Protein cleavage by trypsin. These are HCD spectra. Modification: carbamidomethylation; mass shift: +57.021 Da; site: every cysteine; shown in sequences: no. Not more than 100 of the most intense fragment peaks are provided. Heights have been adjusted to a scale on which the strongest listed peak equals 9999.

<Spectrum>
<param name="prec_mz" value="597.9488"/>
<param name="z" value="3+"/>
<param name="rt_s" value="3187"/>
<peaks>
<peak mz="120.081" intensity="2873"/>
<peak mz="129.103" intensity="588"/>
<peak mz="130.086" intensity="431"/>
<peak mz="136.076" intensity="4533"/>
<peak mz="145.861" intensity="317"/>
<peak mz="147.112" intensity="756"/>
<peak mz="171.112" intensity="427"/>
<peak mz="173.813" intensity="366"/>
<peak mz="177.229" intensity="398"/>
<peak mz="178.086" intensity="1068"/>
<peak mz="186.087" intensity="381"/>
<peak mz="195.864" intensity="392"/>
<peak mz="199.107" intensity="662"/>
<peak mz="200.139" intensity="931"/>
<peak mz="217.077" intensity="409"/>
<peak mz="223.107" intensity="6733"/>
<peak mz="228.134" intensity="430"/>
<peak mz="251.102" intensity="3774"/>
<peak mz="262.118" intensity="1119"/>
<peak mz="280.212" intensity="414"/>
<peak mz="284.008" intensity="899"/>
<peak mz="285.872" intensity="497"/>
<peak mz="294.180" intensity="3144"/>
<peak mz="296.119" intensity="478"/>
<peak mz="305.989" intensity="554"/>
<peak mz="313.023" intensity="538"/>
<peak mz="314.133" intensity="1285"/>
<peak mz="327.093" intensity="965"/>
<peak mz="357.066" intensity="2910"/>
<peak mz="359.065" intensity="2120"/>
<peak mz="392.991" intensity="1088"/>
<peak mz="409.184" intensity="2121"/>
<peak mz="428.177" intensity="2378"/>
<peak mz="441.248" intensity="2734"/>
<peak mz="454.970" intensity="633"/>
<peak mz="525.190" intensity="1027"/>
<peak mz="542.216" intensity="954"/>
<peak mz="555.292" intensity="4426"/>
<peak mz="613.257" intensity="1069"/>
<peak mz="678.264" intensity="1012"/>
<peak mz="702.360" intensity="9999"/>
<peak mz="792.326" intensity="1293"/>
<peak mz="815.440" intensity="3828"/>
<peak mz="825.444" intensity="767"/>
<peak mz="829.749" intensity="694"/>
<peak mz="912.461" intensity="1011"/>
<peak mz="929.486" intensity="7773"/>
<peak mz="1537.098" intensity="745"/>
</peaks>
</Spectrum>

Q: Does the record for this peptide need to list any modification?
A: No, none.

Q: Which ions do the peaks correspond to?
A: y1 at 147.112, y2 at 294.180, y3 at 441.248, y4 at 555.292, y5 at 702.360, y6 at 815.440, y7 at 929.486, b2 at 251.102, y1-H2O at 129.103, y1-NH3 at 130.086, y7-NH3 at 912.461, a2 at 223.107, internal PT-CO at 171.112, internal NA at 186.087, internal PT at 199.107, internal NI-CO at 200.139, internal NI at 228.134, internal FN at 262.118, internal PTD at 314.133, internal FNF at 409.184, internal PTDN at 428.177, internal PTDNN at 542.216, internal PTDNNA at 613.257, F immonium at 120.081, Y immonium at 136.076

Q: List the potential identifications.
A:
#1 YSPTDNNANIFNFFK (99%)

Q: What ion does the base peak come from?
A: The peak at m/z 702.360 belongs to y5, i.e. the last 5 residues (FNFFK), charge 1+.